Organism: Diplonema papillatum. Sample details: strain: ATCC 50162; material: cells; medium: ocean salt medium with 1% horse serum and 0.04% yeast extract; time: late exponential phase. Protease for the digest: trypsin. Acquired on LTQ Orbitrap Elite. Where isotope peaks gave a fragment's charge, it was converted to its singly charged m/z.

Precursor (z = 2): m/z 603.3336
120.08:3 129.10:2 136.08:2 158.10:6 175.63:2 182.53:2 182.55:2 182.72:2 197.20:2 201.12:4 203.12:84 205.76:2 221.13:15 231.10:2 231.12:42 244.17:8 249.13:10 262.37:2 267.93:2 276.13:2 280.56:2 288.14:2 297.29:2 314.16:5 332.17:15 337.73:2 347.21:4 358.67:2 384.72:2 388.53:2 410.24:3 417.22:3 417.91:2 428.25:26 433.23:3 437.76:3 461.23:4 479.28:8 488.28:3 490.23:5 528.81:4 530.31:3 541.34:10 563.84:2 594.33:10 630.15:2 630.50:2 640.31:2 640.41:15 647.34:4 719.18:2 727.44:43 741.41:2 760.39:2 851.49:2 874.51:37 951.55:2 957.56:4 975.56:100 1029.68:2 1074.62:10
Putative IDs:
* MVTFSVIPSPK - 0.99
Formula: C56H92N12O15S
Precursor error: +0.1 ppm
Bonds covered: 8 of 10
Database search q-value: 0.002
Order taken from the database: P8-S9, P10-K11
Assigned peaks: 120.08 [immonium F]; 129.10 [y1-H2O]; 201.12 [int VT]; 203.12 [a2]; 221.13 [int TF-CO]; 231.12 [b2]; 244.17 [y2]; 249.13 [int TF]; 314.16 [b3-H2O]; 332.17 [b3]; 410.24 [y4-H2O]; 428.25 [y4]; 437.76 [y8 2+]; 461.23 [b4-H2O]; 479.28 [y9-H2O 2+]; 488.28 [y9 2+]; 528.81 [y10-H2O 2+]; 541.34 [y5]; 594.33 [p-H2O 2+]; 640.41 [y6]; 727.44 [y7]; 874.51 [y8]; 975.56 [y9]; 1074.62 [y10]